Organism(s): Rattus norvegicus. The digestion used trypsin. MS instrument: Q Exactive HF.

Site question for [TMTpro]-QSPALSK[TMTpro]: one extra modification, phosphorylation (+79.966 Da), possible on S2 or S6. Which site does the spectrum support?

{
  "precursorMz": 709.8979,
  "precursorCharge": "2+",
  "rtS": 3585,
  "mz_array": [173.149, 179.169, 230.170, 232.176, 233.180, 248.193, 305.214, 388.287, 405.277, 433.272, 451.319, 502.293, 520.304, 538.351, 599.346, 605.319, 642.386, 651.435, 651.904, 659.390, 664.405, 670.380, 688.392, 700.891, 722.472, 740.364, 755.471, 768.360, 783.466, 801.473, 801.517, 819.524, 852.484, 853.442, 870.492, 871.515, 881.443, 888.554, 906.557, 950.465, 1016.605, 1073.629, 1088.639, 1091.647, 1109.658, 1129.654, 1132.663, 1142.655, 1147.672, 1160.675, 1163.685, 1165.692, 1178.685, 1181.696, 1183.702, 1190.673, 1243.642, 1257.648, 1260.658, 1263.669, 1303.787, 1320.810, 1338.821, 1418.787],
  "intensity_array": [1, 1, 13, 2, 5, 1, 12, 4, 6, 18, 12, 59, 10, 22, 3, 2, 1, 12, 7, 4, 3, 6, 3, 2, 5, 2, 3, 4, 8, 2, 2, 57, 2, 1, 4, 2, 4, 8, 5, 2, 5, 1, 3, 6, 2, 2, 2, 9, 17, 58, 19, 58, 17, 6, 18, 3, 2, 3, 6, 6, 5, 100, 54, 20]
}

ion(s): y2 at 538.351, y3 at 651.435 and y5 at 819.524 | fits: S2 | does not fit: S6. The residue carrying it is S2: [TMTpro]-QS[Phospho]PALSK[TMTpro].

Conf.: very high
Fragment assignments: intact tag at 305.214; a1 at 405.277; b1 at 433.272; y1 at 451.319; b2-H3PO4 at 502.293; y2 at 538.351; b3-H3PO4 at 599.346; y3 at 651.435; b4-H3PO4 at 670.380; precursor-H2O²⁺ at 700.891; y4 at 722.472; a4 at 740.364; b4 at 768.360; b5-H3PO4 at 783.466; y5-H2O at 801.517; y5 at 819.524; b6-H3PO4 at 870.492; b5 at 881.443; b6-H2O at 950.465; precursor at 1418.787